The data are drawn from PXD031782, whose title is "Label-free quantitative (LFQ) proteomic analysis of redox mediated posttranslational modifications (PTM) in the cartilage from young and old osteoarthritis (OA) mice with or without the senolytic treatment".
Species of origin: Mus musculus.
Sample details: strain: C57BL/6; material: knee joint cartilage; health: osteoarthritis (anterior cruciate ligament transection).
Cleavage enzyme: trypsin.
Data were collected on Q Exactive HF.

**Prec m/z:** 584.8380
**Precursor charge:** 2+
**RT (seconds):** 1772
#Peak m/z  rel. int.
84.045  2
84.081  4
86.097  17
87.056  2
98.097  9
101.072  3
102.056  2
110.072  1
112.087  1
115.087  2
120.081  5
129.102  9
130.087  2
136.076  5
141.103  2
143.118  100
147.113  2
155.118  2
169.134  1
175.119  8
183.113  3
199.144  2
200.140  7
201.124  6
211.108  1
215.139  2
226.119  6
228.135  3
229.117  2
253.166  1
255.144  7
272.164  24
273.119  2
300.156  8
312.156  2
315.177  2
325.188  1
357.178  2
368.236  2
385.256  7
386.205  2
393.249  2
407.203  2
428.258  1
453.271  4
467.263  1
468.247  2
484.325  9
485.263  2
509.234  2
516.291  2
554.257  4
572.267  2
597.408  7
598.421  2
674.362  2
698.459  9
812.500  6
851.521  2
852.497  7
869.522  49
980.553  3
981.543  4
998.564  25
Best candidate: [Carbamidomethyl]-IEGNTLVIPR (confidence 80%)
Measured neutral mass: 1167.661 Da
Assignments: 143.118 is a1, 869.522 is y8, 998.564 is y9, 272.164 is a2, 86.097 is immonium L/I, 484.325 is y4, 698.459 is y6, 175.119 is y1, 300.156 is b2, 385.256 is y3, 852.497 is y8-17, 597.408 is y5, 255.144 is y2-17, 812.500 is y7, 554.257 is b5-18, 981.543 is y9-17, 980.553 is y9-18, 357.178 is b3, 87.056 is immonium N, 386.205 is int GNTL, 273.119 is int GNT, 84.045 is immonium E-18, 215.139 is int TL, 572.267 is b5, 102.056 is immonium E, 112.087 is immonium R-17